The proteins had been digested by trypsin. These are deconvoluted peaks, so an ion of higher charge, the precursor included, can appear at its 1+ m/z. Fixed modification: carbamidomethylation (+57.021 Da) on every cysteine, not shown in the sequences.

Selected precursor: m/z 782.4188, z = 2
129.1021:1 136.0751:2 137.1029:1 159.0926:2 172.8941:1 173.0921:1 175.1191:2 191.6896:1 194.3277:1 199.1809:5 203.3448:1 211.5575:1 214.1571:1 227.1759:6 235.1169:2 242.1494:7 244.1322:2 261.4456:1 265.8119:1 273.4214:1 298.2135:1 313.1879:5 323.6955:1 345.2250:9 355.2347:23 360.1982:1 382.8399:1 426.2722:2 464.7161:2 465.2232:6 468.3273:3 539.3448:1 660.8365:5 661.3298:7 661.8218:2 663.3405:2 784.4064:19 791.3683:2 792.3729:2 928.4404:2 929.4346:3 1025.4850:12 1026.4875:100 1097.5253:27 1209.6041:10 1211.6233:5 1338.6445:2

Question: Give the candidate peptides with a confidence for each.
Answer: LLQLAPHEMADVAR, probability 99%

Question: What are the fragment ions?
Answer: [(175.1191, "y1"), (345.2250, "y3"), (791.3683, "y7"), (928.4404, "y8"), (464.7161, "y8²⁺"), (1025.4850, "y9"), (1209.6041, "y11"), (227.1759, "b2"), (355.2347, "b3"), (199.1809, "a2"), (313.1879, "internal QLA"), (426.2722, "internal LQLA")]

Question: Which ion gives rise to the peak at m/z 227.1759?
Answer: The peak at m/z 227.1759 belongs to b2, i.e. the first 2 residues (LL), charge 1+.

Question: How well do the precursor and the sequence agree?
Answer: The m/z should be 782.4192 in theory, so the error is -0.5 ppm.

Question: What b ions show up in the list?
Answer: b2 and b3.

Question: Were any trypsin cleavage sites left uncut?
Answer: There are none.